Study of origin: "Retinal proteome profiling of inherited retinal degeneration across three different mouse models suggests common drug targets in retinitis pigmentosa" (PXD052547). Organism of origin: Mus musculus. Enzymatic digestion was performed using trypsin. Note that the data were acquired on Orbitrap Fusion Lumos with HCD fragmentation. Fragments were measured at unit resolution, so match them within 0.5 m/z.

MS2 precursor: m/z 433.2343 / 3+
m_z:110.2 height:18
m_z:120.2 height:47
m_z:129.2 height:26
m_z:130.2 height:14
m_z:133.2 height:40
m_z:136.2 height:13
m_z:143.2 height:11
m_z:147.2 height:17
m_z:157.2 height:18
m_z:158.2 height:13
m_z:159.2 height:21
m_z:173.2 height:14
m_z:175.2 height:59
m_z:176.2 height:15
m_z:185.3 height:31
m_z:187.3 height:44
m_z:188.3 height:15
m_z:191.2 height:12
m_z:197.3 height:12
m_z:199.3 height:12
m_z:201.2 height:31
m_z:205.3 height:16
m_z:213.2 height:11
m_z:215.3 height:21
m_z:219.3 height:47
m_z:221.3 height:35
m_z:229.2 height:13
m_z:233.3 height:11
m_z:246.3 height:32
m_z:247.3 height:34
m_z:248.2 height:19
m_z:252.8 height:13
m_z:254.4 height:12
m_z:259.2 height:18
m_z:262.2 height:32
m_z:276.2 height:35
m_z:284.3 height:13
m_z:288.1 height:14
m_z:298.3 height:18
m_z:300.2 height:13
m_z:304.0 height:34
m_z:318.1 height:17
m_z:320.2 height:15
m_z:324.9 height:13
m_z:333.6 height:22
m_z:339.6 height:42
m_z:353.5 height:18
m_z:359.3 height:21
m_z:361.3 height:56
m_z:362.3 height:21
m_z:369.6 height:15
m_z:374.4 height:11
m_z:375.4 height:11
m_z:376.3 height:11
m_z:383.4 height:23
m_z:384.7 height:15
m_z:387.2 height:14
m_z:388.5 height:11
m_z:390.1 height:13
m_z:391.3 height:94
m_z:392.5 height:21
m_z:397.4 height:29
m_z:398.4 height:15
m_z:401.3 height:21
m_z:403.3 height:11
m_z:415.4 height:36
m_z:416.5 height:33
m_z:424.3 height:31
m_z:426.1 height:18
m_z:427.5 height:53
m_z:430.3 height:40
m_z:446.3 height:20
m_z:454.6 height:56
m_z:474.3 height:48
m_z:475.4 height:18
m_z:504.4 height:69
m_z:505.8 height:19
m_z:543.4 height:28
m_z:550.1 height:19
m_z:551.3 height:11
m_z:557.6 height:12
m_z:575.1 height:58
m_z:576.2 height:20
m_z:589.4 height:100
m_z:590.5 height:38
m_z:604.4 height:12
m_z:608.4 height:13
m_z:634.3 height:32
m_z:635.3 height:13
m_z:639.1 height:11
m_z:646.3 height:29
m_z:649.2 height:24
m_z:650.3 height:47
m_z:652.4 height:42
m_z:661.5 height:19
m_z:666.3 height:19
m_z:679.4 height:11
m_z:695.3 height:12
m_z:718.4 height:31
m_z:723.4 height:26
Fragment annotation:
129.2  a1
175.2  y1
276.2  b5²⁺
304.0  y2
374.4  y7²⁺
383.4  b3
391.3  y3
392.5  y3 M+1
427.5  precursor-H2O³⁺
454.6  b9²⁺
504.4  y4
646.3  y6
652.4  b6
723.4  b7
Best match: RPEAPTAALSER
Confidence in the match: 0.99
Modifications: none | Formula: C54H92N18O19 | Error: +1.9 ppm | Matched intensity: 23% | Bond coverage: 8 of 11 | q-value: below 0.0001